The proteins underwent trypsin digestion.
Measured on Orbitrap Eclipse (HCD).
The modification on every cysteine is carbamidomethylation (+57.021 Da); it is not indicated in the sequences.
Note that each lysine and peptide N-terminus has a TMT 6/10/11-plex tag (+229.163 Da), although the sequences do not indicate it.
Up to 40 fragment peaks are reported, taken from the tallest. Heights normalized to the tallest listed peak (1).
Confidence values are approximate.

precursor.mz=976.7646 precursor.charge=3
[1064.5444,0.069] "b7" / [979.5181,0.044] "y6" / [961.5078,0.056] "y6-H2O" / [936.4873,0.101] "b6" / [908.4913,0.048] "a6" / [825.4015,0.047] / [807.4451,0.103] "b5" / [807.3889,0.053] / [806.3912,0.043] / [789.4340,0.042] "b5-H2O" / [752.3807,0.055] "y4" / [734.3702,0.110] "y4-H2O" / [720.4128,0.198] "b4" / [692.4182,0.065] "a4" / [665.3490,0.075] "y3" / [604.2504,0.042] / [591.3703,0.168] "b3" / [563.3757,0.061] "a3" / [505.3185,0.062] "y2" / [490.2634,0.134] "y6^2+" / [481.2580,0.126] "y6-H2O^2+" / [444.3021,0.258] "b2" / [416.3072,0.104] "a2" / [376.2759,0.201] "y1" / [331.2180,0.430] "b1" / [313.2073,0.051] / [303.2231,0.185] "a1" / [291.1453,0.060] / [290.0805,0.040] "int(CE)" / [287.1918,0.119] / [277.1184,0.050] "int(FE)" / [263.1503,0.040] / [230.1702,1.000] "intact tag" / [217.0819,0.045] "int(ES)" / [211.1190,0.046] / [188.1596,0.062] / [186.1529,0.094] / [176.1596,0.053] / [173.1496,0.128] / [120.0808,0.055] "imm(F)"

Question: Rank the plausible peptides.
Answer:
* TIFESEQCEES[Phospho]NADARSCEK [0.95]

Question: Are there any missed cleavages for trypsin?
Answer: Missed cleavage count: 1; located after R16.

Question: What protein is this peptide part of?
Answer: Uncharacterized protein (PF3D7_0723300, Q8IBM0), residues 510 to 529.